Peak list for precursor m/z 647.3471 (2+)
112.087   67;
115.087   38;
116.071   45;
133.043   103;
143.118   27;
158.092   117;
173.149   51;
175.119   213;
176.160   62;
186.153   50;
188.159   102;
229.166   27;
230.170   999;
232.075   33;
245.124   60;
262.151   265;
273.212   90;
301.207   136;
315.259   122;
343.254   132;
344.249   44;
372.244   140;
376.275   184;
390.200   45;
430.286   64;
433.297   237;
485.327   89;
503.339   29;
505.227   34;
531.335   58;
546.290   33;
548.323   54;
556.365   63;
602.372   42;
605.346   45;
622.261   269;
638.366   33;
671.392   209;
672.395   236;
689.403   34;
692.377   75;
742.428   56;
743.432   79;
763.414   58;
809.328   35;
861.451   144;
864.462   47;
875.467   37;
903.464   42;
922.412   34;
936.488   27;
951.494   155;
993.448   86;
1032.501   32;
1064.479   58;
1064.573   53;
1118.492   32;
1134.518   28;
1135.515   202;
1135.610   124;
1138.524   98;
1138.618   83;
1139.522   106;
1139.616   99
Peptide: (tmt)-C(cam)LQDGDK(tmt) (prob. 0.80)
Measured neutral mass: 1292.680 Da
Matched peaks:
133.043 imm C(cam)
230.170 intact tag
376.275 y1+
390.200 b1+
548.323 y3+

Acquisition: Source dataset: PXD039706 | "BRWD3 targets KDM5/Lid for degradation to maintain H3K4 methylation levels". The material is from Drosophila melanogaster. The study asks how the Cul4-DDB1 substrate receptor BRWD3 controls H3K4 methylation in Drosophila. Anti-HA immunoprecipitates from embryos expressing BRWD3-HA and from Oregon-R control embryos (three biological replicates each) were TMT-labelled, pooled and analysed together to find BRWD3 interactors. Experimental condition: material: embryos; time: 18-24 h after egg laying; extract: anti-HA immunoprecipitation; mixed conditions: BRWD3-HA IP and Oregon-R control IP, 3 replicates each. The protein sample was treated with trypsin for digestion. Instrument used: Orbitrap Fusion. Fragmentation used: HCD.